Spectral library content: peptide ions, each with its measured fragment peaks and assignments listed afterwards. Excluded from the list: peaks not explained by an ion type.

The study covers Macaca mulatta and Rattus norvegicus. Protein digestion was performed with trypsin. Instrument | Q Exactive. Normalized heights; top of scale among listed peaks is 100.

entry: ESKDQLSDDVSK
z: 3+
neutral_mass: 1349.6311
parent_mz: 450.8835
mz: [101.07, 102.06, 129.10, 130.09, 147.11, 216.13, 234.14, 318.09, 333.21, 442.19, 448.24, 459.22, 563.27, 570.25, 588.26, 650.30]
y: [12, 11, 92, 37, 100, 11, 35, 17, 11, 18, 16, 17, 22, 26, 5, 51]
ion: ["Imm-Q", "a1", "y1-H2O", "y1-NH3", "y1", "y2-H2O", "y2", "int(SDD)", "y3", "b4-H2O", "y4", "int(SKDQ)", "y5", "b5-H2O", "b5", "y6"]
Posterior probability: 0.99

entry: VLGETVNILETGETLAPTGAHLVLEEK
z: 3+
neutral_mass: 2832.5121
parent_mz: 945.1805
mz: [200.14, 201.12, 213.16, 215.14, 228.13, 243.13, 258.14, 270.11, 270.18, 276.16, 288.12, 300.15, 315.17, 327.20, 387.19, 399.22, 405.20, 482.26, 500.27, 518.28, 577.31, 597.33, 617.35, 632.85, 713.38, 730.44, 826.47, 867.49, 938.53, 939.55, 995.56, 1004.54, 1096.59, 1175.65, 1193.65, 1264.69, 1377.78, 1478.83, 1664.89, 1765.93, 1894.96]
y: [6, 5, 16, 9, 7, 4, 5, 10, 8, 6, 13, 5, 5, 4, 7, 5, 4, 8, 5, 10, 6, 15, 7, 6, 4, 7, 10, 9, 4, 6, 7, 4, 5, 6, 100, 32, 9, 10, 9, 9, 6]
ion: ["int(NI-CO)", "int(TV)", "b2", "int(TL)", "int(NI)", "int(LE)", "y2-H2O", "int(GET-H2O)", "b3", "y2", "int(GET)", "int(LGE)", "int(TVN)", "int(VNI)", "y3-H2O", "b4", "y3", "b5-H2O", "b5", "y4", "int(PTGAHL)", "y11 2+", "y5", "y12 2+", "b7", "y6", "b8", "y7", "y8", "b9", "y9", "y19 2+", "y10", "y11-H2O", "y11", "y12", "y13", "y14", "y16", "y17", "y18"]
Posterior probability: 0.99

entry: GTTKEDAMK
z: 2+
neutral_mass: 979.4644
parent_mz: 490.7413
mz: [74.06, 84.08, 104.05, 129.10, 130.09, 131.08, 147.11, 159.08, 212.14, 230.15, 242.11, 278.15, 316.11, 349.19, 373.17, 411.71, 444.21, 462.23, 464.22, 481.73, 499.25, 517.26, 575.25, 593.26, 614.27, 632.29, 703.33, 721.35, 822.40]
y: [24, 66, 39, 100, 60, 28, 80, 16, 5, 4, 13, 15, 5, 23, 3, 18, 5, 4, 17, 35, 6, 4, 15, 42, 4, 16, 20, 24, 23]
ion: ["Imm-T", "Imm-K-NH3", "Imm-M", "y1-H2O", "y1-NH3", "a2", "y1", "b2", "int(TK-H2O)", "int(TK)", "b3-H2O", "y2", "int(EDA)", "y3", "int(KED)", "y7 2+", "int(KEDA)", "y8 2+", "y4", "parent-H2O 2+", "b5-H2O", "b5", "y5-H2O", "y5", "b6-H2O", "b6", "b7", "y6", "y7"]
Posterior probability: 0.99